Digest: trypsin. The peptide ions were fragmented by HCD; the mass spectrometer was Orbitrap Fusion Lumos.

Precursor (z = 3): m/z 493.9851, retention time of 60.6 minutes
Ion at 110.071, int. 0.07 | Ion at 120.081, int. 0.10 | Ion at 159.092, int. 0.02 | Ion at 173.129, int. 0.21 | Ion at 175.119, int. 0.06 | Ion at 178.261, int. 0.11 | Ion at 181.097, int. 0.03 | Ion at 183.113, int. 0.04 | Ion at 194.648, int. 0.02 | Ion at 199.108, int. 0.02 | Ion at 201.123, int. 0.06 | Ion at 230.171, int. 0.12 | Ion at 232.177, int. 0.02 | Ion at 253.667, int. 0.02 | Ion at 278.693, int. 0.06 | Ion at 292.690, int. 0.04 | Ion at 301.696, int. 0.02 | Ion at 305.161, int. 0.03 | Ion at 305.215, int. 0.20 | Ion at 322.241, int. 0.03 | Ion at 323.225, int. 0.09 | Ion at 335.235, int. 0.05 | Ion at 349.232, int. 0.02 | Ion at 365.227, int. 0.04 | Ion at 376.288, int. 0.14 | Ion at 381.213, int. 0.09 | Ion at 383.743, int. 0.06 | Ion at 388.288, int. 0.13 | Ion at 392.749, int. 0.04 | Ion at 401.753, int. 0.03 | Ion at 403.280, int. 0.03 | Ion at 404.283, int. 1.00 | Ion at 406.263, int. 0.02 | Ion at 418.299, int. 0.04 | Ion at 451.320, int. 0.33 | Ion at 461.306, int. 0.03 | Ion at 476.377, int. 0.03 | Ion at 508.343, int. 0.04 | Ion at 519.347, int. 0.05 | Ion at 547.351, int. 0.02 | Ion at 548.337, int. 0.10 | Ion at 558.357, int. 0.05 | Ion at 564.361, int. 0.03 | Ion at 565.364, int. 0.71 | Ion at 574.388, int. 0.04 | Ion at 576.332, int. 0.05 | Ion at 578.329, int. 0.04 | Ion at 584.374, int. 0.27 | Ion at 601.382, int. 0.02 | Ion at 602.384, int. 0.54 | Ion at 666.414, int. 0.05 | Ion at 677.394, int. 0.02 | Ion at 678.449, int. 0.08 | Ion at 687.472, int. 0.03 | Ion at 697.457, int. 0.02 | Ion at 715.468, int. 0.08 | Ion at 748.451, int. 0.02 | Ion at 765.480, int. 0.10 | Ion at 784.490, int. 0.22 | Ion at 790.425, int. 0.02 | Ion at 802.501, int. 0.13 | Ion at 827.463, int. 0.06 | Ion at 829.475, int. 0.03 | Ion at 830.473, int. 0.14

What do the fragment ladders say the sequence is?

The neutral mass is 1478.933 Da for the 3+ precursor at m/z 493.9851.

y series | from C-terminus | start H2O + H+ (19.018):
y1 451.320: +432.302 = K(+304.21)
y2 565.364: +114.044 = N
y3 678.449: +113.085 = L/I
y4 765.480: +87.031 = S
Interval from the last y ion to the full peptide (MH+): 714.46 = unidentified residues

The b series is read from the N-terminus and starts from a proton (1.007):
b1 404.283: +403.276 = V with the terminal +304.21
b3 602.384: +198.101 = perhaps P + T (order unknown)
b4 715.468: +113.084 = L/I
b5 802.501: +87.033 = S
Last b ion to whole peptide (MH+, less water): 659.43 = unidentified residues

Putting the steps together: [TMTpro]-V[gap 198.101]LSLNK[TMTpro]. This is not a full sequence. Mass does not tell L from I, so L stands for either.

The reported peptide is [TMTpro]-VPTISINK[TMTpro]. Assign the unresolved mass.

198.101 Da is PT, whose residues add up to 198.100.
Peptide mass: 1478.932 Da (calculated).

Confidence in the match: 0.99
Fragment ions: 451.320 (y1 +K[TMTpro]); 565.364 (y2 +N); 678.449 (y3 +I); 765.480 (y4 +S); 404.283 (b1 +[TMTpro]-V); 602.384 (b3 +PT); 715.468 (b4 +I); 802.501 (b5 +S); 547.351 (y2-H2O); 548.337 (y2-NH3); 748.451 (y4-NH3); 584.374 (b3-H2O); 697.457 (b4-H2O); 784.490 (b5-H2O); 376.288 (a1); 574.388 (a3); 687.472 (a4); 173.129 (IS-CO internal); 181.097 (PT-H2O internal); 183.113 (IS-H2O internal); 199.108 (PT internal); 201.123 (IS internal); 305.215 (whole tag)